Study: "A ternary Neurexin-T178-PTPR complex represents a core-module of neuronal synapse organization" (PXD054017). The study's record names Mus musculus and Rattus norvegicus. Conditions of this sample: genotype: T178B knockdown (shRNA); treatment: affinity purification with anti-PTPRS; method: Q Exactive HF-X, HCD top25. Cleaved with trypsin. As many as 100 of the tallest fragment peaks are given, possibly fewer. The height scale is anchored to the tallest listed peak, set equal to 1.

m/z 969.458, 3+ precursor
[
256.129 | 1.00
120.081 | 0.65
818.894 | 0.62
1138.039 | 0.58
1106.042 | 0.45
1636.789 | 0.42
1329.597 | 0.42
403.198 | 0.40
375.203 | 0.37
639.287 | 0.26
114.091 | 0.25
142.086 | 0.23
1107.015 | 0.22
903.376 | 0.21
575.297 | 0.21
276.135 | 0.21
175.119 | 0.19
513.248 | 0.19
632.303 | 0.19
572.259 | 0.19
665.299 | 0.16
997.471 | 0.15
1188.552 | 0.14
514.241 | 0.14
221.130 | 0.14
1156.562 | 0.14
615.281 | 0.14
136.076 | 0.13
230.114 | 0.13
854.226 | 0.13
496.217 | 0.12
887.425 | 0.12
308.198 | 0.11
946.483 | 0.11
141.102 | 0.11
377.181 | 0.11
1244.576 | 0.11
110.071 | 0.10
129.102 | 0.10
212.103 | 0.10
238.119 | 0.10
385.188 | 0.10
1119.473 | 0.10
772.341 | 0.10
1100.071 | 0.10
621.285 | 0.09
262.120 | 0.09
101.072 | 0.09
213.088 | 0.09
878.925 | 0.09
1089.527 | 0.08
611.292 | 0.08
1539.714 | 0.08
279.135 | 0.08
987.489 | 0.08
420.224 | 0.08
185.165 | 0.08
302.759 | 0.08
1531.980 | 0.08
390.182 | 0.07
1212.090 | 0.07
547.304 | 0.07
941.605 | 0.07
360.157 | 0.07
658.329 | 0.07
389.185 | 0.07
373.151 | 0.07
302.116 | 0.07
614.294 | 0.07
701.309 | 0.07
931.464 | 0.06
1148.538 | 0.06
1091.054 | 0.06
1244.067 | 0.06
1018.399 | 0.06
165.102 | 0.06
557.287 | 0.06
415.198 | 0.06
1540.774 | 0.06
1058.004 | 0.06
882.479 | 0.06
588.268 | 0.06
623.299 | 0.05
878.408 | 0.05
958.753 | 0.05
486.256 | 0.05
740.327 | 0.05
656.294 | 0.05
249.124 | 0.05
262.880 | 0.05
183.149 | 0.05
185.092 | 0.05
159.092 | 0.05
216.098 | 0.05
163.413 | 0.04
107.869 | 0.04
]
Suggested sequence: [Formyl]-INFQTPGM[Oxidation]LSHPPIPITDMAEHMER
Probability: 60%
Could also be: [Formyl]-INFQTP[Oxidation]GMLSHPPIPITDMAEHMER - 20%
The fragments leave the site open.
Fragment annotation, assuming the first:
| m/z | ion |
|---|---|
| 101.072 | immonium Q |
| 110.071 | immonium H |
| 114.091 | a1 |
| 120.081 | immonium F |
| 142.086 | b1 |
| 175.119 | y1 |
| 212.103 | internal QT-H2O |
| 230.114 | internal QT |
| 238.119 | b2-H2O |
| 256.129 | b2 |
| 262.120 | internal NF |
| 276.135 | internal FQ |
| 302.116 | internal PGM[Oxidation] |
| 308.198 | internal PPI |
| 375.203 | a3 |
| 377.181 | internal FQT |
| 385.188 | b3-H2O |
| 403.198 | b3 |
| 415.198 | internal PGM[Oxidation]L |
| 513.248 | b4-H2O |
| 572.259 | y4 |
| 614.294 | b5-H2O |
| 615.281 | b5-NH3 |
| 632.303 | b5 |
| 639.287 | internal PGM[Oxidation]LSH |
| 656.294 | y11-H2O^2 |
| 665.299 | y11^2 |
| 701.309 | y5 |
| 772.341 | y6 |
| 818.894 | y14^2 |
| 878.408 | y15-H2O^2 |
| 878.925 | y15-NH3^2 |
| 887.425 | y15^2 |
| 903.376 | y7 |
| 987.489 | y17^2 |
| 1018.399 | y8 |
| 1089.527 | y19^2 |
| 1106.042 | y20-CH4SO^2 |
| 1119.473 | y9 |
| 1138.039 | y20^2 |
| 1156.562 | y21-CH4SO^2 |
| 1188.552 | y21^2 |
| 1244.067 | y22-NH3^2 |
| 1244.576 | y22-NH3^2 isotope |
| 1329.597 | y11 |
| 1539.714 | y13 |
| 1636.789 | y14 |